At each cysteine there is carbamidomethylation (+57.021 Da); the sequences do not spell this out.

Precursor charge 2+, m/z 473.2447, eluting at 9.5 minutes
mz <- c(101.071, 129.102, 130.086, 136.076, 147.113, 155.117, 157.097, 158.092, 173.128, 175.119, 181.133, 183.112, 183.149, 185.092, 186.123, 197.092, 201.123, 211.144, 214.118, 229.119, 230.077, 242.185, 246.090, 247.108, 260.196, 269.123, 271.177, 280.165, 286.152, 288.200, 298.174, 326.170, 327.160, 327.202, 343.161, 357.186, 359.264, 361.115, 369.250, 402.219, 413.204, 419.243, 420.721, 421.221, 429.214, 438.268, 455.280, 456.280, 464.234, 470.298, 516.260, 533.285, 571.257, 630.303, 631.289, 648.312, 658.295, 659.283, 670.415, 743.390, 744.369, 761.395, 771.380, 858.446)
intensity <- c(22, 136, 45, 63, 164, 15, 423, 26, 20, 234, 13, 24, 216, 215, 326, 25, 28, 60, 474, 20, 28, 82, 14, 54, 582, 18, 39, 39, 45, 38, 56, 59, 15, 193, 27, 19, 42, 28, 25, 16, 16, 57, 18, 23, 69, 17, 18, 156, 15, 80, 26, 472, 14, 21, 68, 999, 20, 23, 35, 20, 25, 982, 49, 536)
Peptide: SPLDNMIR (99%)
Modifications: none | Theoretical neutral mass: 944.4750 Da | Intensity explained: 64% | Observed mass: 944.475 Da
Ions assigned: 175.119 is y1, 288.200 is y2, 419.243 is y3, 533.285 is y4, 648.312 is y5, 761.395 is y6, 858.446 is y7, 185.092 is b2, 298.174 is b3, 413.204 is b4, 658.295 is b6, 771.380 is b7, 158.092 is y1-17, 271.177 is y2-17, 402.219 is y3-17, 516.260 is y4-17, 630.303 is y5-18, 631.289 is y5-17, 743.390 is y6-18, 744.369 is y6-17, 420.721 is y7-18(2+), 421.221 is y7-17(2+), 280.165 is b3-18, 157.097 is a2, 464.234 is prec-18(2+), 183.149 is internal PL-28, 201.123 is internal LD-28, 211.144 is internal PL, 229.119 is internal LD, 230.077 is internal DN, 246.090 is internal NM, 326.170 is internal PLD, 343.161 is internal LDN, 361.115 is internal DNM, 571.257 is internal PLDNM

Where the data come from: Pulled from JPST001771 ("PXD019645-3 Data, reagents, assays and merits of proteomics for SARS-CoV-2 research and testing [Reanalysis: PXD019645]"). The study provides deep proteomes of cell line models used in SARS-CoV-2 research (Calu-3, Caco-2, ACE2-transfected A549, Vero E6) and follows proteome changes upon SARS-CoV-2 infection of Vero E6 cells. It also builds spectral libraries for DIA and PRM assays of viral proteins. Cell lysates digested, peptides fractionated into many fractions (possibly stable isotope labelled), analysed by LC-MS/MS on an Orbitrap Fusion Lumos; reanalysed with MaxQuant. Sample details: material: cells. Protein cleavage by trypsin. Which instrument? Orbitrap Fusion Lumos.